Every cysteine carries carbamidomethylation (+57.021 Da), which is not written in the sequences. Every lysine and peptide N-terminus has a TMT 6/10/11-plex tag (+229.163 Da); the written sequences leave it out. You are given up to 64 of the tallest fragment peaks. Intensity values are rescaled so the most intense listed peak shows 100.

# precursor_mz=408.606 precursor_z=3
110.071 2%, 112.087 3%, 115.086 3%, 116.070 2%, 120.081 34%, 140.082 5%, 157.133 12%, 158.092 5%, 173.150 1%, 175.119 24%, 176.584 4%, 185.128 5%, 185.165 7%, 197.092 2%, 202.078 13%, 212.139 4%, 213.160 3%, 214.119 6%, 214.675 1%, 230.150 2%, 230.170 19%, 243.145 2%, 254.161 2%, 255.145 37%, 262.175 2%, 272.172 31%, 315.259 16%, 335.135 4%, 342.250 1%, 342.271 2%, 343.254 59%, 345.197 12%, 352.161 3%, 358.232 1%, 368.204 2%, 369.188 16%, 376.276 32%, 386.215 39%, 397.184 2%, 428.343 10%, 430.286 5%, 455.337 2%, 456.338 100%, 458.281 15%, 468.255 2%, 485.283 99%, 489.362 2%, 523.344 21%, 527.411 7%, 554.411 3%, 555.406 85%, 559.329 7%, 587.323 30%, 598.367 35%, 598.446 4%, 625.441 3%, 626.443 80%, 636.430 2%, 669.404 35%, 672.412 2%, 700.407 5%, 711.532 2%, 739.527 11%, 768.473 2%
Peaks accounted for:
y1 +R 175.119
y2 +P 272.172
y3 +N 386.215
y4 +V 485.283
y4++ 243.145
y5 +I 598.367
y6 +A 669.404
y7 +V 768.473
b1 +I 343.254
b2 +I 456.338
b3 +V 555.406
b4 +A 626.443
b5 +I 739.527
y1-NH3 158.092
y2-H2O 254.161
y2-NH3 255.145
y3-H2O 368.204
y3-NH3 369.188
y4-NH3 468.255
a1 315.259
a2 428.343
a3 527.411
a4 598.446
a5 711.532
internal AI-CO 157.133
internal AI 185.128
internal IV-CO 185.165
internal IV 213.160
internal VN 214.119
imm R-NH3 112.087
tag ion 230.170
Proposed peptide: IIVAIVNPR 0.65; else IIVALVNPR 0.35
Measured neutral mass: 1222.796 Da

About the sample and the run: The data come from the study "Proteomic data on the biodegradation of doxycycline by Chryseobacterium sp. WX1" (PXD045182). This one is from Chryseobacterium sp. P567. Sample conditions: strain: WX1; material: cells; time: 24 h; medium: doxycycline degradation medium. Proteins were digested with trypsin. Instrument: Orbitrap Exploris 480; fragmentation: HCD.